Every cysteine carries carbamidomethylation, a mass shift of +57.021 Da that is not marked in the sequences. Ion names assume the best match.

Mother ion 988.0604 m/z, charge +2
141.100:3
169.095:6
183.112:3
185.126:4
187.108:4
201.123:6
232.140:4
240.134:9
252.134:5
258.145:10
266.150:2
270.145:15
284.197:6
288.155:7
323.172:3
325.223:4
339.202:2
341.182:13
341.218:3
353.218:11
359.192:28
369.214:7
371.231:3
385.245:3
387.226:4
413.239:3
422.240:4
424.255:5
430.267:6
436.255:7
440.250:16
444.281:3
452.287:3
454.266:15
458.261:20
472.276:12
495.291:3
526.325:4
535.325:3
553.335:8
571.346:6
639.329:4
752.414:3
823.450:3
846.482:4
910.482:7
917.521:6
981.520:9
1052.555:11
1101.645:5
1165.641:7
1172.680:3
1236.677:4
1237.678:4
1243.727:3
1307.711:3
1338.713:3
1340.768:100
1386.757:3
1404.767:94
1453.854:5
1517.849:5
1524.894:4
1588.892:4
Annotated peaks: {"y2+ +GR": 232.140, "y5+ +FM[Oxidation]I": 639.329, "y6+ +L": 752.414, "y7+ +A": 823.450, "y8+ +S": 910.482, "y9+ +A": 981.520, "y10+ +A": 1052.555, "y11+ +L": 1165.641, "y12+ +A": 1236.677, "y13+ +A": 1307.711, "y14+ +P": 1404.767, "y15+ +I": 1517.849, "y16+ +A": 1588.892, "b2+ +VT": 201.123, "b3+ +S": 288.155, "b4+ +V": 387.226, "b5+ +A": 458.261, "b6+ +I": 571.346, "y8-CH4SO+": 846.482, "y9-CH4SO+": 917.521, "y11-CH4SO+": 1101.645, "y12-CH4SO+": 1172.680, "y14-CH4SO+": 1340.768, "y14-H2O+": 1386.757, "y15-CH4SO+": 1453.854, "y16-CH4SO+": 1524.894, "b2-H2O+": 183.112, "b3-H2O+": 270.145, "b4-H2O+": 369.214, "b5-H2O+": 440.250, "b6-H2O+": 553.335, "a5+": 430.267, "SV internal": 187.108, "PAA internal": 240.134, "SVA internal": 258.145, "VAI internal": 284.197, "AIPA internal": 353.218, "TSVA internal": 359.192, "SVAI internal": 371.231, "PAALA internal": 424.255, "PAALAA internal": 495.291, "y12+ 13C": 1237.678}
Top candidate: VTSVAIPAALAASALFM[Oxidation]IGR
Probability correct: 99%
Competing matches: none
Formula: C89H151N23O25S; Monoisotopic mass: 1974.0972 Da; Precursor mass error: +4.6 ppm; Intensity explained: 81%; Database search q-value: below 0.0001; Protein: Uncharacterized protein (LOC101248782, A0A3Q7H2V7)

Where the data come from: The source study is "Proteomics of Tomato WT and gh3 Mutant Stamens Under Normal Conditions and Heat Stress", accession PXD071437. The sample under study is from Solanum lycopersicum. Recorded for this sample: strain: Micro-Tom; material: stamens from 10 mm floral buds. For digestion, trypsin was used. Which instrument? Q Exactive.